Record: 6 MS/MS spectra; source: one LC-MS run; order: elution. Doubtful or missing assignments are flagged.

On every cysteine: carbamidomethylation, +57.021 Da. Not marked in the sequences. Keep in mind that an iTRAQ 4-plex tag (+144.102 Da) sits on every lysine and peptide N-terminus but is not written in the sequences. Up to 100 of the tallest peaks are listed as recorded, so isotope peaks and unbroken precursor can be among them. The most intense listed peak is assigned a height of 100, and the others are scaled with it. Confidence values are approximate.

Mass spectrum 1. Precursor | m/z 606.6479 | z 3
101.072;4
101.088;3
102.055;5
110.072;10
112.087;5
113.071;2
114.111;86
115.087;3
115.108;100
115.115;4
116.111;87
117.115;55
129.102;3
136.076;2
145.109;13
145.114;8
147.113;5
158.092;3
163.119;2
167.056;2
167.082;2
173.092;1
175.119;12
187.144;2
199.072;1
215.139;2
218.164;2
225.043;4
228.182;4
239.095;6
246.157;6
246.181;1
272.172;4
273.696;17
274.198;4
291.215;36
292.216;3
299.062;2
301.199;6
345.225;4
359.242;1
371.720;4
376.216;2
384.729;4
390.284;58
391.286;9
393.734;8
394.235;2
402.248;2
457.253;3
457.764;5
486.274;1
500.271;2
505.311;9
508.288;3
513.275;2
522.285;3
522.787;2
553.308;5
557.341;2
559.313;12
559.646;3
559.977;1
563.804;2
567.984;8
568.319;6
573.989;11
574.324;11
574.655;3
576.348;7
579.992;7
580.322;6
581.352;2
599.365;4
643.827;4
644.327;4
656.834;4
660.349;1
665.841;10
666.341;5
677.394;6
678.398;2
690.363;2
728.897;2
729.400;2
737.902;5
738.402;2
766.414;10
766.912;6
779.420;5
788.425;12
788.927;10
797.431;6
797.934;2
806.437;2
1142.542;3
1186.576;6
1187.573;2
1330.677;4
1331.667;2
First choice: TLTRTS(ph)QETADVK (confidence 0.65); or TLTRT(ph)SQETADVK (confidence 0.25); or TLT(ph)RTSQETADVK (confidence 0.05)
Too few site-determining ions to place the modification firmly.
Fragment annotation, assuming the first: {"291.215": "y1", "390.284": "y2", "505.311": "y3", "576.348": "y4", "677.394": "y5", "806.437": "y6", "246.157": "b1", "359.242": "b2", "788.425": "y6-H2O", "737.902": "y12-H3PO4++", "599.365": "b4-NH3", "393.734": "b6-H3PO4++", "457.764": "b7-H3PO4++", "522.285": "b8-H3PO4++", "1330.677": "b11-H3PO4", "665.841": "b11-H3PO4++", "218.164": "a1", "573.989": "precursor-H3PO4+++", "173.092": "internal TA", "187.144": "internal LT-CO", "215.139": "internal LT", "101.072": "immonium Q", "102.055": "immonium E", "112.087": "immonium R-NH3", "145.109": "tag ion", "114.111": "reporter", "115.108": "reporter", "115.115": "reporter", "116.111": "reporter", "117.115": "reporter", "292.216": "y1 M+1", "391.286": "y2 M+1", "394.235": "b6-H3PO4++ M+1", "522.787": "b8-H3PO4++ M+1", "574.324": "precursor-H3PO4+++ M+1", "574.655": "precursor-H3PO4+++ M+2", "666.341": "b11-H3PO4++ M+1", "678.398": "y5 M+1", "738.402": "y12-H3PO4++ M+1"}

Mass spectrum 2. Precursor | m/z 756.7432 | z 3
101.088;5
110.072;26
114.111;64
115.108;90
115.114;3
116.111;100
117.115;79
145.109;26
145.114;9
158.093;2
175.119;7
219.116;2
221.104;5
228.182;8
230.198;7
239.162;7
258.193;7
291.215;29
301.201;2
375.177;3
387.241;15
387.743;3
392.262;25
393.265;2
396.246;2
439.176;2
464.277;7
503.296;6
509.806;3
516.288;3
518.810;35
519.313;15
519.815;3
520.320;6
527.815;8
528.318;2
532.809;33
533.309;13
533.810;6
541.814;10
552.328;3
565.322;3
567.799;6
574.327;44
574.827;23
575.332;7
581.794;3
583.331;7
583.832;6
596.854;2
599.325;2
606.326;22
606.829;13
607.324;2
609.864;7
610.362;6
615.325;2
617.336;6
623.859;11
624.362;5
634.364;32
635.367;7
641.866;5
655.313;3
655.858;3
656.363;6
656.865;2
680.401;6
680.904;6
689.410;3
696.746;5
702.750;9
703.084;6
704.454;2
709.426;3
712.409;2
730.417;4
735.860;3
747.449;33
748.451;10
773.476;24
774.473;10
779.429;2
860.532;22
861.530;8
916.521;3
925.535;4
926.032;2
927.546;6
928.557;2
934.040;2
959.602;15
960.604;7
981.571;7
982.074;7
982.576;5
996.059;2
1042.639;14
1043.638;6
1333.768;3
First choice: ISSKS(ph)PGHM(ox)VILNQTK (confidence 0.95)
Fragment annotation: {"291.215": "y1", "392.262": "y2", "634.364": "y4", "747.449": "y5", "860.532": "y6", "959.602": "y7", "258.193": "b1", "704.454": "b4", "581.794": "b8++", "655.313": "b9++", "503.296": "y3-NH3", "617.336": "y4-NH3", "730.417": "y5-NH3", "1042.639": "y8-CH4SO", "1333.768": "y11-CH4SO", "773.476": "b5-H3PO4", "387.241": "b5-H3PO4++", "927.546": "b7-H3PO4", "464.277": "b7-H3PO4++", "532.809": "b8-H3PO4++", "606.326": "b9-H3PO4++", "655.858": "b10-H3PO4++", "712.409": "b11-H3PO4++", "230.198": "a1", "439.176": "internal PGHM(ox)", "110.072": "immonium H", "145.109": "tag ion", "114.111": "reporter", "115.108": "reporter", "115.114": "reporter", "116.111": "reporter", "117.115": "reporter", "387.743": "b5-H3PO4++ M+1", "393.265": "y2 M+1", "533.309": "b8-H3PO4++ M+1", "533.810": "b8-H3PO4++ M+2", "606.829": "b9-H3PO4++ M+1", "635.367": "y4 M+1", "748.451": "y5 M+1", "774.473": "b5-H3PO4 M+1", "861.530": "y6 M+1", "928.557": "b7-H3PO4 M+1", "960.604": "y7 M+1", "1043.638": "y8-CH4SO M+1"}

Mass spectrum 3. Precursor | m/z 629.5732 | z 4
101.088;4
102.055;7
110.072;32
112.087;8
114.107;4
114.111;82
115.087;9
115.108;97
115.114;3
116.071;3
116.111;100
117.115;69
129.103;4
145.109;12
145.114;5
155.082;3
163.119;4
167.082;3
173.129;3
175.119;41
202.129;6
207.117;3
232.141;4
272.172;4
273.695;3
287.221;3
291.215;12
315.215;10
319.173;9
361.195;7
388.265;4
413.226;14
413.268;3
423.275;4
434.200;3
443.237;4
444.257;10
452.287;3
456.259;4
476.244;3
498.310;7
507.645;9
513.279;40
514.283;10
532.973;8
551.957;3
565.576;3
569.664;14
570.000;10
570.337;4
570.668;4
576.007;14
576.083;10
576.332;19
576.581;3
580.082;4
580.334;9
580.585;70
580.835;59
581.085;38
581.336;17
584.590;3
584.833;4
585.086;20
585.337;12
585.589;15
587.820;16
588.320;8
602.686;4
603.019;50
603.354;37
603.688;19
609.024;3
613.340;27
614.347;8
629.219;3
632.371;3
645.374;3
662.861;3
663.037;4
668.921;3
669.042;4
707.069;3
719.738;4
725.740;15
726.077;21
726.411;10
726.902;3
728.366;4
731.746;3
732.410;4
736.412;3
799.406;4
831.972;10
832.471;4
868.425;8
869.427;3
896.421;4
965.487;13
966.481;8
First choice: GLES(ph)PLKKSPS(ph)ADSIHTR (confidence 0.95)
Fragment annotation: {"175.119": "y1", "413.226": "y3", "207.117": "y3++", "613.340": "y5", "728.366": "y6", "799.406": "y7", "202.129": "b1", "315.215": "b2", "444.257": "b3", "868.425": "y8-H3PO4", "965.487": "y9-H3PO4", "662.861": "y11-H3PO4++", "513.279": "b4-H3PO4", "498.310": "b7-H3PO4++", "287.221": "a2", "102.055": "immonium E", "110.072": "immonium H", "112.087": "immonium R-NH3", "145.109": "tag ion", "114.107": "reporter", "114.111": "reporter", "115.108": "reporter", "115.114": "reporter", "116.111": "reporter", "117.115": "reporter", "514.283": "b4-H3PO4 M+1", "614.347": "y5 M+1", "869.427": "y8-H3PO4 M+1"}

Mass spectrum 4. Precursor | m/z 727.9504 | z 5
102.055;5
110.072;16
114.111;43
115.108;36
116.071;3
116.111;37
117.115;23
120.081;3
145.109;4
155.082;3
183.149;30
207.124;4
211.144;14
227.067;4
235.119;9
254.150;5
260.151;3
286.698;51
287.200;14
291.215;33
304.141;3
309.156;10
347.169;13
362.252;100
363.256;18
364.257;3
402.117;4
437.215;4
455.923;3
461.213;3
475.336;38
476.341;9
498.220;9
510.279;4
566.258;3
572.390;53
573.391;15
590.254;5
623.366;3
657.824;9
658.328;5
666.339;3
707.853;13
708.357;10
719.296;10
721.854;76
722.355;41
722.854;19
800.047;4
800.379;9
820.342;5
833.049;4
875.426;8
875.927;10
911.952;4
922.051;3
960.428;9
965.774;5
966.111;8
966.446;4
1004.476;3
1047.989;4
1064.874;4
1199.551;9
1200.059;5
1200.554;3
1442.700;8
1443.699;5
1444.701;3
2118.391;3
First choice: SDNEETLGRPAQPPNAGESPHS(ph)PGVEDAPIAK (confidence 0.75); or SDNEETLGRPAQPPNAGES(ph)PHSPGVEDAPIAK (confidence 0.10)
Too few site-determining ions to place the modification firmly.
Fragment annotation, assuming the first: {"291.215": "y1", "362.252": "y2", "475.336": "y3", "572.390": "y4", "286.698": "y4++", "347.169": "b2", "461.213": "b3", "590.254": "b4", "719.296": "b5", "820.342": "b6", "657.824": "b11++", "1442.700": "b12", "721.854": "b12++", "875.927": "b15++", "1004.476": "b18++", "1047.989": "b19++", "1199.551": "b22-H3PO4++", "155.082": "internal PG", "183.149": "internal PI-CO", "207.124": "internal PH-CO", "211.144": "internal PI", "235.119": "internal PH", "254.150": "internal PGV", "309.156": "internal PPN", "402.117": "internal PHS(ph)", "437.215": "internal QPPN", "498.220": "internal PGVED", "566.258": "internal PPNAGE", "102.055": "immonium E", "110.072": "immonium H", "145.109": "tag ion", "114.111": "reporter", "115.108": "reporter", "116.111": "reporter", "117.115": "reporter", "287.200": "y4++ M+1", "363.256": "y2 M+1", "364.257": "y2 M+2", "476.341": "y3 M+1", "573.391": "y4 M+1", "658.328": "b11++ M+1", "722.355": "b12++ M+1", "722.854": "b12++ M+2", "1200.059": "b22-H3PO4++ M+1", "1200.554": "b22-H3PO4++ M+2", "1443.699": "b12 M+1", "1444.701": "b12 M+2"}

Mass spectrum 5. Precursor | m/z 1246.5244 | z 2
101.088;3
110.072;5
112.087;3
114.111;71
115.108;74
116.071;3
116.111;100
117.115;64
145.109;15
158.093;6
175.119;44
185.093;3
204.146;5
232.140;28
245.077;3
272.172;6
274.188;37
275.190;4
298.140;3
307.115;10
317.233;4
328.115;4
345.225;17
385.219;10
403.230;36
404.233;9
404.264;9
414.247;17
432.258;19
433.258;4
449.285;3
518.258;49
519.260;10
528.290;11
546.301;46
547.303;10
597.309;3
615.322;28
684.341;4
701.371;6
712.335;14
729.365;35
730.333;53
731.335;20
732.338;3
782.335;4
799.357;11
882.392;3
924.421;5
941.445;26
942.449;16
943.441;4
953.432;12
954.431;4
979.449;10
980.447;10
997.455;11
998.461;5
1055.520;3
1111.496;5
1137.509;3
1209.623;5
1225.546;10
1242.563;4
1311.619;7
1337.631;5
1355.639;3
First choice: SLSNS(ph)NPDISGTPTS(ph)PDDEVR (confidence 0.95)
Fragment annotation: {"175.119": "y1", "274.188": "y2", "403.230": "y3", "518.258": "y4", "730.333": "y6", "232.140": "b1", "345.225": "b2", "432.258": "b3", "546.301": "b4", "158.093": "y1-NH3", "385.219": "y3-H2O", "799.357": "y7-H3PO4", "997.455": "y9-H3PO4", "1242.563": "y12-H3PO4", "1355.639": "y13-H3PO4", "414.247": "b3-H2O", "528.290": "b4-H2O", "615.322": "b5-H3PO4", "729.365": "b6-H3PO4", "941.445": "b8-H3PO4", "204.146": "a1", "317.233": "a2", "404.264": "a3", "245.077": "internal DE", "328.115": "internal PDD", "112.087": "immonium R-NH3", "145.109": "tag ion", "114.111": "reporter", "115.108": "reporter", "116.111": "reporter", "117.115": "reporter", "275.190": "y2 M+1", "404.233": "y3 M+1", "433.258": "b3 M+1", "519.260": "y4 M+1", "547.303": "b4 M+1", "731.335": "y6 M+1", "732.338": "y6 M+2", "942.449": "b8-H3PO4 M+1", "998.461": "y9-H3PO4 M+1"}

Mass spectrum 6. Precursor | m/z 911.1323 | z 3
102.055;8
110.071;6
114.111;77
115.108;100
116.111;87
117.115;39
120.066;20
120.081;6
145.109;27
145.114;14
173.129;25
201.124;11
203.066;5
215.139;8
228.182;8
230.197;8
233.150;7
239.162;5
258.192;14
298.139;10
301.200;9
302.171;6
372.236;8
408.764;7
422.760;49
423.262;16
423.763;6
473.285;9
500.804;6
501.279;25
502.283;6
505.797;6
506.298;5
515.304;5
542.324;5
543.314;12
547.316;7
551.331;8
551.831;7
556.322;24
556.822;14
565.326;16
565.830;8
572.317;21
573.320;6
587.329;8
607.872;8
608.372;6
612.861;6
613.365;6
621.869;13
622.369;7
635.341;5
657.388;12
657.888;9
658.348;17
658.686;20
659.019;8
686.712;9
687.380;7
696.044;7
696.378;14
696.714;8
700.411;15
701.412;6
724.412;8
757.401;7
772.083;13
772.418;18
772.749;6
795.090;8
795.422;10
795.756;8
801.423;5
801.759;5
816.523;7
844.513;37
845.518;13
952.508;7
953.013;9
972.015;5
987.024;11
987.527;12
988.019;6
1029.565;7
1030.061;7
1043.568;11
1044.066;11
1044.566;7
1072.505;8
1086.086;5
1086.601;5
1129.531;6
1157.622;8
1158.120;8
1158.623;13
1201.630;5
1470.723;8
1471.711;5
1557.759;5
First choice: LNEAKPSTIAT(ph)SMRDSLIDSLT (confidence 0.50); or LNEAKPSTIATSMRDS(ph)LIDSLT (confidence 0.30); or LNEAKPSTIATS(ph)MRDSLIDSLT (confidence 0.15)
Too few site-determining ions to place the modification firmly.
Fragment annotation, assuming the first: {"120.066": "y1", "233.150": "y2", "258.192": "b1", "372.236": "b2", "501.279": "b3", "572.317": "b4", "844.513": "b5", "422.760": "b5++", "565.326": "b8++", "621.869": "b9++", "657.388": "b10++", "102.055": "y1-H2O", "215.139": "y2-H2O", "302.171": "y3-H2O", "505.797": "b7-H2O++", "556.322": "b8-H2O++", "612.861": "b9-H2O++", "987.024": "b16-H3PO4++", "1043.568": "b17-H3PO4++", "1157.622": "b19-H3PO4++", "230.197": "a1", "473.285": "a3", "816.523": "a5", "173.129": "internal SL-CO", "201.124": "internal SL", "203.066": "internal DS", "587.329": "internal NEAK", "145.109": "tag ion", "114.111": "reporter", "115.108": "reporter", "116.111": "reporter", "117.115": "reporter", "423.262": "b5++ M+1", "423.763": "b5++ M+2", "502.283": "b3 M+1", "506.298": "b7-H2O++ M+1", "556.822": "b8-H2O++ M+1", "565.830": "b8++ M+1", "573.320": "b4 M+1", "613.365": "b9-H2O++ M+1", "622.369": "b9++ M+1", "657.888": "b10++ M+1", "845.518": "b5 M+1", "987.527": "b16-H3PO4++ M+1", "1044.066": "b17-H3PO4++ M+1", "1044.566": "b17-H3PO4++ M+2", "1158.120": "b19-H3PO4++ M+1", "1158.623": "b19-H3PO4++ M+2"}

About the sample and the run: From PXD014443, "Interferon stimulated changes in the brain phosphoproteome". The biological source of the sample is Mus musculus. The sample: material: primary astrocytes; extract: singly phosphorylated peptides; fraction: 2. The protease used was trypsin. Run on Q Exactive.